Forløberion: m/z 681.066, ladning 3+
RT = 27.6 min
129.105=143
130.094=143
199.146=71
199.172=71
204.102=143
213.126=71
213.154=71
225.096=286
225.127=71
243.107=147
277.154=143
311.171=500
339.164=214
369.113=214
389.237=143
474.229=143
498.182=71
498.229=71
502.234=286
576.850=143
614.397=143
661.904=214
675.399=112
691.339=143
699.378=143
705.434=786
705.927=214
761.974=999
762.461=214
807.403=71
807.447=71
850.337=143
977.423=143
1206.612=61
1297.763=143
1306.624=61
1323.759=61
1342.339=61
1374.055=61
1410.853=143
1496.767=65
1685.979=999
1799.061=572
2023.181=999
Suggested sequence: QNIYLSVARPQGLIVLEK (confidence 90%)
Modified residues: none; Formula: C93H157N25O26; Calculated mass: 2040.1732 Da; Bond coverage: 7 of 17; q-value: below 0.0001; Observed mass: 2040.176 Da; Order taken from the database: Q1-N2, V7-A8, R9-V15, L16-K18
Peak identities: [(225.096, "b2-H2O"), (243.107, "b2"), (277.154, "IY internal"), (339.164, "b3-NH3"), (389.237, "y3"), (502.234, "b4-NH3"), (576.850, "y10(2+)"), (661.904, "y12(2+)"), (705.434, "y13(2+)"), (761.974, "y14(2+)"), (1685.979, "y15"), (1799.061, "y16")]

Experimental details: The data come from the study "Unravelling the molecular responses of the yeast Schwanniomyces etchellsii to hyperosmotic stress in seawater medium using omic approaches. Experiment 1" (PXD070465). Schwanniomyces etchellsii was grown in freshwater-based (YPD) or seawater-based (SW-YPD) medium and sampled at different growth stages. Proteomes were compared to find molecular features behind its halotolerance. Sample conditions: organism: Schwanniomyces etchellsii; strain: CECT 11406; material: yeast cells. Digestion of the proteins employed trypsin. Measured on TripleTOF 6600+.